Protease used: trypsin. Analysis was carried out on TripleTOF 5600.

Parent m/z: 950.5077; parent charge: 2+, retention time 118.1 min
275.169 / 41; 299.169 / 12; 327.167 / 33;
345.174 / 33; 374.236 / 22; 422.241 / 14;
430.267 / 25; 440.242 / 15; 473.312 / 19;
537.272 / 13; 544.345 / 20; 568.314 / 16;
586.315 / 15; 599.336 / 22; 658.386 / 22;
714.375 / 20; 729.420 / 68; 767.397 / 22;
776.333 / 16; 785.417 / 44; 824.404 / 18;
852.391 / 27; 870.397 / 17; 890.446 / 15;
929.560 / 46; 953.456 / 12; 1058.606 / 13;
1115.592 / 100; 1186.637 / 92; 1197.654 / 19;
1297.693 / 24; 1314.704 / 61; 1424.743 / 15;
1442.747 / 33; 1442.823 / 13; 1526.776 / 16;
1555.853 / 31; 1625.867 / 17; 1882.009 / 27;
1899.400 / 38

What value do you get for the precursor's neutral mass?
1899.001 Da [(m/z − 1.00728) × 2].

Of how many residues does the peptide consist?
Number of residues: 20.

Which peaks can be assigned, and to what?
275.169 [y3], 327.167 [b4-H2O], 345.174 [b4], 374.236 [y4], 440.242 [b5-H2O], 473.312 [y5], 544.345 [y6], 568.314 [b6-H2O], 586.315 [b6], 658.386 [y7], 714.375 [b7], 729.420 [y8], 767.397 [b8-H2O], 785.417 [b8], 929.560 [y10], 953.456 [b10-H2O], 1115.592 [y12], 1186.637 [y13], 1297.693 [y14-NH3], 1314.704 [y14], 1424.743 [y15-H2O], 1442.747 [y15], 1526.776 [b16], 1555.853 [y16], 1625.867 [b17]

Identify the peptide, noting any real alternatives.
  TGSVLQQAGETVANAVVGAK | confident, 99%